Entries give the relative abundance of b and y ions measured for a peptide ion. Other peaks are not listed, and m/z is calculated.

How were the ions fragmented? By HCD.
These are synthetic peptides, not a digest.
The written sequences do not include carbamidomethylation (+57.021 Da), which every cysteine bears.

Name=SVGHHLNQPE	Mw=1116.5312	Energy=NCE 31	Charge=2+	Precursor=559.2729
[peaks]
(148.060, 4%) <y1+>
(187.108, 3%) <b2+>
(245.113, 100%) <y2+>
(373.191, 2%) <b7++>
(437.220, 23%) <b8++>
(485.746, 4%) <b9++>
(518.247, 5%) <b5+>
(631.331, 10%) <b6+>
(745.374, 15%) <b7+>
(873.433, 52%) <b8+>
(931.438, 5%) <y8+>

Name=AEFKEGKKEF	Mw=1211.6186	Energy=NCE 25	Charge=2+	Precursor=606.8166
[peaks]
(166.086, 3%) <y1+>
(201.087, 21%) <b2+>
(295.129, 7%) <y2+>
(348.155, 6%) <b3+>
(423.224, 15%) <y3+>
(433.243, 8%) <y7++>
(459.756, 16%) <b8++>
(476.250, 6%) <b4+>
(506.777, 100%) <y8++>
(524.277, 96%) <b9++>
(551.319, 2%) <y4+>
(571.298, 9%) <y9++>
(605.293, 14%) <b5+>
(608.340, 14%) <y5+>
(662.314, 3%) <b6+>
(737.383, 26%) <y6+>
(790.409, 15%) <b7+>
(865.478, 19%) <y7+>
(918.504, 23%) <b8+>
(1012.546, 20%) <y8+>
(1047.547, 2%) <b9+>

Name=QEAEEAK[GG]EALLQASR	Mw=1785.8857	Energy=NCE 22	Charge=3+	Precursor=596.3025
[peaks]
(175.119, 4%) <y1+>
(231.127, 4%) <y4++>
(258.108, 15%) <b2+>
(262.151, 12%) <y2+>
(287.669, 14%) <y5++>
(329.146, 5%) <b3+>
(333.188, 30%) <y3+>
(344.211, 5%) <y6++>
(379.730, 3%) <y7++>
(450.707, 4%) <b7++>
(458.188, 3%) <b4+>
(461.247, 83%) <y4+>
(515.228, 5%) <b8++>
(550.746, 11%) <b9++>
(565.320, 17%) <y9++>
(574.331, 100%) <y5+>
(587.231, 5%) <b5+>
(600.838, 19%) <y10++>
(607.288, 18%) <b10++>
(658.268, 11%) <b6+>
(663.830, 9%) <b11++>
(665.360, 11%) <y11++>
(687.415, 46%) <y6+>
(727.860, 2%) <b12++>
(729.881, 8%) <y12++>
(758.452, 31%) <y7+>
(763.378, 2%) <b13++>
(765.400, 28%) <y13++>
(829.921, 4%) <y14++>
(887.495, 20%) <y8+>
(900.406, 2%) <b7+>
(1029.448, 1%) <b8+>
(1100.485, 1%) <b9+>
(1213.570, 1%) <b10+>

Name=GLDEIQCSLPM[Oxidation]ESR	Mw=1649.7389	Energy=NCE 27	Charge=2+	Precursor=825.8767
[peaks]
(171.113, 9%) <b2+>
(175.119, 16%) <y1+>
(262.151, 7%) <y2+>
(286.140, 14%) <b3+>
(391.194, 9%) <y3+>
(415.182, 44%) <b4+>
(528.266, 20%) <b5+>
(562.247, 6%) <y9++>
(635.282, 100%) <y5+>
(656.325, 6%) <b6+>
(748.366, 17%) <y6+>
(816.356, 19%) <b7+>
(835.398, 38%) <y7+>
(903.388, 7%) <b8+>
(995.428, 55%) <y8+>
(1016.472, 8%) <b9+>
(1123.487, 70%) <y9+>
(1236.571, 14%) <y10+>
(1365.614, 10%) <y11+>

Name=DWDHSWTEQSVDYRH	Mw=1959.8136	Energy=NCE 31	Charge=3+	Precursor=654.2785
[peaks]
(156.077, 40%) <y1+>
(238.124, 11%) <y3++>
(295.638, 9%) <y4++>
(302.114, 11%) <b2+>
(312.178, 10%) <y2+>
(345.172, 12%) <y5++>
(388.688, 13%) <y6++>
(414.159, 4%) <b6++>
(417.140, 2%) <b3+>
(452.717, 5%) <y7++>
(464.683, 5%) <b7++>
(475.241, 100%) <y3+>
(517.239, 2%) <y8++>
(529.204, 8%) <b8++>
(554.199, 17%) <b4+>
(567.762, 3%) <y9++>
(590.268, 98%) <y4+>
(593.233, 2%) <b9++>
(636.749, 4%) <b10++>
(641.231, 25%) <b5+>
(689.337, 37%) <y5+>
(704.318, 3%) <y11++>
(772.847, 5%) <y12++>
(776.369, 77%) <y6+>
(827.311, 18%) <b6+>
(830.361, 5%) <y13++>
(903.379, 3%) <b14++>
(904.427, 23%) <y7+>
(928.358, 19%) <b7+>
(1033.470, 6%) <y8+>
(1057.401, 19%) <b8+>
(1134.517, 3%) <y9+>
(1185.460, 5%) <b9+>
(1272.492, 3%) <b10+>
(1407.629, 1%) <y11+>

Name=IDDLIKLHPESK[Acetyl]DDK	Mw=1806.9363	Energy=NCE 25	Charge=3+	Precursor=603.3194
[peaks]
(147.113, 27%) <y1+>
(229.118, 19%) <b2+>
(262.140, 42%) <y2+>
(344.145, 17%) <b3+>
(430.703, 69%) <y7++>
(457.229, 6%) <b4+>
(474.779, 5%) <b8++>
(570.313, 5%) <b5+>
(619.822, 38%) <y10++>
(676.364, 40%) <y11++>
(732.906, 19%) <y12++>
(773.909, 65%) <b13++>
(790.420, 88%) <y13++>
(831.423, 26%) <b14++>
(847.933, 100%) <y14++>
(860.400, 37%) <y7+>
(948.551, 28%) <b8+>

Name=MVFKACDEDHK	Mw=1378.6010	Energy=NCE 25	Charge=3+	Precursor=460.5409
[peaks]
(147.113, 4%) <y1+>
(231.116, 15%) <b2+>
(284.172, 18%) <y2+>
(399.199, 2%) <y3+>
(437.672, 1%) <y7++>
(501.719, 12%) <y8++>
(528.241, 3%) <y4+>
(575.253, 100%) <y9++>
(624.788, 61%) <y10++>
(643.268, 1%) <y5+>
(803.299, 3%) <y6+>
(874.336, 17%) <y7+>
(1002.431, 2%) <y8+>

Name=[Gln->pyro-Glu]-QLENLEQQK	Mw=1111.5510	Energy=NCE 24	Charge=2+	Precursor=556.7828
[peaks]
(147.113, 52%) <y1+>
(225.123, 25%) <b2+>
(275.171, 21%) <y2+>
(354.166, 25%) <b3+>
(380.203, 10%) <y6++>
(403.230, 31%) <y3+>
(444.725, 11%) <y7++>
(468.209, 49%) <b4+>
(532.273, 100%) <y4+>
(581.293, 65%) <b5+>
(645.357, 39%) <y5+>
(710.336, 11%) <b6+>
(759.400, 36%) <y6+>
(888.442, 4%) <y7+>

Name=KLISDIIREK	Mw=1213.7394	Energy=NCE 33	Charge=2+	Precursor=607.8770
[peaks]
(147.113, 5%) <y1+>
(242.186, 12%) <b2+>
(355.270, 13%) <b3+>
(430.745, 1%) <y7++>
(432.257, 6%) <y3+>
(442.302, 2%) <b4+>
(470.303, 2%) <b8++>
(487.287, 8%) <y8++>
(534.824, 3%) <b9++>
(543.830, 18%) <y9++>
(545.341, 8%) <y4+>
(557.329, 5%) <b5+>
(658.425, 22%) <y5+>
(670.413, 2%) <b6+>
(773.452, 17%) <y6+>
(860.484, 76%) <y7+>
(973.568, 100%) <y8+>
(1068.641, 3%) <b9+>
(1086.652, 51%) <y9+>

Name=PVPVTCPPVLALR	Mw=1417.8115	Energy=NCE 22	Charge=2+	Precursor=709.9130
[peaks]
(197.128, 5%) <b2+>
(393.250, 2%) <b4+>
(494.297, 1%) <b5+>
(611.852, 100%) <y11++>
(654.328, 3%) <b6+>
(661.387, 2%) <y12++>
(765.498, 6%) <y7+>
(925.529, 3%) <y8+>
(1026.576, 4%) <y9+>
(1222.698, 5%) <y11+>

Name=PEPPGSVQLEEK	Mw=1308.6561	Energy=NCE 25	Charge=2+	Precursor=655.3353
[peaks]
(227.103, 9%) <b2+>
(276.155, 1%) <y2+>
(493.761, 3%) <y9++>
(542.288, 100%) <y10++>
(646.341, 2%) <y5+>
(986.515, 4%) <y9+>
(1083.568, 11%) <y10+>

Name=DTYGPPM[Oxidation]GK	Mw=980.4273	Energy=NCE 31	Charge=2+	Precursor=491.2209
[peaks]
(147.113, 1%) <y1+>
(204.134, 4%) <y2+>
(217.082, 24%) <b2+>
(273.141, 25%) <y5++>
(301.652, 2%) <y6++>
(351.170, 4%) <y3+>
(380.145, 2%) <b3+>
(383.184, 9%) <y7++>
(437.167, 5%) <b4+>
(448.222, 20%) <y4+>
(545.275, 77%) <y5+>
(602.297, 100%) <y6+>
(765.360, 36%) <y7+>

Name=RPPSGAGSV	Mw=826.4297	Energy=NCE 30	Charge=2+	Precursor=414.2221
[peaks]
(118.086, 47%) <y1+>
(205.118, 36%) <y2+>
(254.161, 7%) <b2+>
(262.140, 8%) <y3+>
(283.656, 10%) <b6++>
(312.167, 7%) <b7++>
(333.177, 13%) <y4+>
(355.683, 35%) <b8++>
(438.246, 6%) <b4+>
(495.267, 16%) <b5+>
(566.305, 45%) <b6+>
(574.283, 4%) <y7+>
(623.326, 76%) <b7+>
(710.358, 100%) <b8+>

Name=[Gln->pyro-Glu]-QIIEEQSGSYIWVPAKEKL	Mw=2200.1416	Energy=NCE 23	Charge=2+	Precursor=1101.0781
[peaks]
(467.250, 7%) <b4+>
(517.334, 5%) <y4+>
(685.424, 100%) <y6+>
(724.351, 9%) <b6+>
(784.493, 20%) <y7+>
(803.435, 7%) <y14++>
(811.383, 7%) <b7+>
(867.957, 9%) <y15++>
(932.478, 10%) <y16++>
(955.437, 7%) <b9+>
(970.572, 20%) <y8+>
(989.020, 7%) <y17++>
(1083.656, 6%) <y9+>
(1231.584, 26%) <b11+>
(1390.773, 8%) <y12+>
(1417.663, 9%) <b12+>
(1477.805, 10%) <y13+>
(1516.732, 13%) <b13+>